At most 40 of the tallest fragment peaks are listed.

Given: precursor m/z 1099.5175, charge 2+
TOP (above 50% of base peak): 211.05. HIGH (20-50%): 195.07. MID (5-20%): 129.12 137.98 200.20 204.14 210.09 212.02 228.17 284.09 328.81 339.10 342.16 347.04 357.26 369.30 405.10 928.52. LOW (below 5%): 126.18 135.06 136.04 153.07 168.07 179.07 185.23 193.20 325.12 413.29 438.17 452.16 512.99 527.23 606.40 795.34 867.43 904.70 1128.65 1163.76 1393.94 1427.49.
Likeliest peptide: NLNLGGAMIWSIDMDDFTGK
P(correct): 0.90
Modified residues: none
Molecular formula: C96H148N24O31S2
Mass error: +0.9 ppm
Intensity explained: 54%
Backbone bonds with an ion: 7 of 19
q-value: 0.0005
From protein: Chitinase-3-like protein 2 (CHI3L2, Q15782)
Species: Homo sapiens
Order not shown by the fragments: N1-L2, L4-M8, I9-W10, S11-I12, D13-D16, F17-T18, G19-K20
Fragment ions: y1-H2O 129.12, a2 200.20, y2 204.14, b2-H2O 210.09, b2-NH3 211.05, b2 228.17, b3-NH3 325.12, b3 342.16, b4-NH3 438.17, y4 452.16, y7-H2O 795.34, b9-NH3 867.43, y8 928.52, y10 1128.65, y12 1427.49

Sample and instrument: The sample was obtained from Homo sapiens. Recorded for this sample: material: cerebrospinal fluid; time: first demyelinating attack. Proteolysis was carried out with trypsin. The mass spectrometer was Orbitrap Fusion. MS2 resolution: low (0.5 m/z tolerance).